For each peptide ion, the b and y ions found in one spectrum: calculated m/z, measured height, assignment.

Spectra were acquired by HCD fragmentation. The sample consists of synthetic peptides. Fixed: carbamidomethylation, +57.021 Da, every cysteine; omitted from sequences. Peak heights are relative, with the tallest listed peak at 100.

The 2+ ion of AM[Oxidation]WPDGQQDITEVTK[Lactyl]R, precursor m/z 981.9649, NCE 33
(175.119 38) [y1]
(219.080 77) [b2]
(375.235 9) [y2]
(405.159 19) [b3]
(476.283 34) [y3]
(575.351 29) [y4]
(704.394 22) [y5]
(779.889 42) [y13++]
(805.441 52) [y6]
(872.929 33) [y14++]
(918.525 35) [y7]
(1033.552 42) [y8]
(1161.611 39) [y9]
(1289.670 19) [y10]
(1346.691 46) [y11]
(1461.718 25) [y12]
(1558.771 100) [y13]
(1744.850 7) [y14]

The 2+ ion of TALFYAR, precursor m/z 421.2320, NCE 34
(173.092 57) [b2]
(175.119 45) [y1]
(246.156 10) [y2]
(286.176 6) [b3]
(409.219 50) [y3]
(556.288 100) [y4]
(669.372 91) [y5]
(740.409 16) [y6]

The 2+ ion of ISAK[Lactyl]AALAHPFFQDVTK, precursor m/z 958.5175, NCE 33
(147.113 15) [y1]
(201.123 16) [b2]
(248.160 28) [y2]
(272.160 20) [b3]
(347.229 12) [y3]
(462.256 12) [y4]
(472.277 15) [b4]
(543.314 10) [b5]
(590.314 9) [y5]
(614.351 25) [b6]
(727.435 6) [b7]
(737.383 13) [y6]
(822.941 10) [y14++]
(858.459 7) [y15++]
(884.451 12) [y7]
(901.975 11) [y16++]
(935.531 23) [b9]
(981.504 100) [y8]
(1118.563 35) [y9]
(1189.600 38) [y10]
(1302.684 25) [y11]
(1326.720 4) [b12]
(1373.721 31) [y12]
(1444.758 33) [y13]
(1569.806 13) [b14]
(1668.874 6) [b15]

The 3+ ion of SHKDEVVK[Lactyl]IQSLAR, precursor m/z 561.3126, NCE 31
(175.119 8) [y1]
(177.100 2) [b3++]
(225.098 4) [b2]
(246.156 5) [y2]
(299.135 2) [b5++]
(344.211 2) [y6++]
(348.669 3) [b6++]
(353.193 1) [b3]
(359.240 3) [y3]
(398.203 1) [b7++]
(444.269 1) [y7++]
(446.272 15) [y4]
(493.803 1) [y8++]
(498.261 9) [b8++]
(554.803 2) [b9++]
(574.331 26) [y5]
(687.415 20) [y6]
(696.331 10) [b6]
(729.420 1) [y12++]
(795.400 5) [b7]
(887.531 13) [y7]
(986.599 3) [y8]
(995.516 100) [b8]
(1108.600 1) [b9]

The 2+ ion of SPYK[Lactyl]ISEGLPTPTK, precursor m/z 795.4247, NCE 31
(147.113 60) [y1]
(185.092 44) [b2]
(248.160 8) [y2]
(345.213 76) [y3]
(348.155 51) [b3]
(446.261 11) [y4]
(524.271 8) [b9++]
(543.314 44) [y5]
(548.271 90) [b4]
(621.851 2) [y11++]
(623.322 8) [b11++]
(656.398 1) [y6]
(671.848 68) [b12++]
(703.382 100) [y12++]
(713.419 37) [y7]
(748.388 10) [b6]
(842.462 1) [y8]
(929.494 71) [y9]
(1042.578 40) [y10]
(1047.536 7) [b9]
(1242.694 18) [y11]
(1342.689 14) [b12]
(1405.757 9) [y12]

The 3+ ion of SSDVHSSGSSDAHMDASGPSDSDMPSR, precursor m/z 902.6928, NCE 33
(175.119 38) [y1]
(290.098 43) [b3]
(359.204 28) [y3]
(490.244 100) [y4]
(526.226 38) [b5]
(613.258 22) [b6]
(627.753 36) [b13++]
(692.303 42) [y6]
(750.786 41) [b15++]
(757.311 11) [b8]
(786.305 13) [b16++]
(894.362 11) [y8]
(991.415 42) [y9]
(1046.402 33) [b11]
(1047.410 26) [y21++]
(1048.436 59) [y10]
(1090.926 53) [y22++]
(1117.439 65) [b12]
(1135.468 59) [y11]
(1159.456 23) [y23++]
(1206.505 81) [y12]
(1321.532 81) [y13]
(1452.573 63) [y14]

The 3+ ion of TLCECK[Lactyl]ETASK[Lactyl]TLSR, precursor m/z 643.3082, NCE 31
(175.119 100) [y1]
(215.139 54) [b2]
(262.151 19) [y2]
(338.703 3) [y5++]
(375.235 18) [y3]
(382.219 12) [y6++]
(476.283 46) [y4]
(676.399 48) [y5]
(763.431 94) [y6]
(834.468 47) [y7]
(913.935 5) [y14++]
(935.516 48) [y8]
(1064.558 13) [y9]
(1264.674 3) [y10]

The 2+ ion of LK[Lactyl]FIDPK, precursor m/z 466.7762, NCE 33
(147.113 20) [y1]
(244.166 100) [y2]
(314.207 41) [b2]
(359.193 4) [y3]
(461.276 19) [b3]
(472.277 2) [y4]
(574.360 1) [b4]
(619.345 14) [y5]
(689.387 1) [b5]
(819.461 6) [y6]